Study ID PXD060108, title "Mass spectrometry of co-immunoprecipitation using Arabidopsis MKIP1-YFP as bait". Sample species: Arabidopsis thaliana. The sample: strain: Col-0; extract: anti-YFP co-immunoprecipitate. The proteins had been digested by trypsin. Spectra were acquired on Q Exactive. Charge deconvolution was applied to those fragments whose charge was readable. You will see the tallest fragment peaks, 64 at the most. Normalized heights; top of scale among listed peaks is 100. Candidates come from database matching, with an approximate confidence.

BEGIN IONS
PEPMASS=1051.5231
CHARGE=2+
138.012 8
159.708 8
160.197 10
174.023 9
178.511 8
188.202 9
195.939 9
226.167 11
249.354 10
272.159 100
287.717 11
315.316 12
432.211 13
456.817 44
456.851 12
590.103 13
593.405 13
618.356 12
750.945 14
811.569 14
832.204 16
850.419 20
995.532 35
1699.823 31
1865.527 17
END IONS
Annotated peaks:
995.532  y9
1699.823  y15
850.419  y15^2
272.159  b3
ID: TGLMPDEVTYSAILDVYSK
Reliability: possible
Neutral mass: 2101.032 Da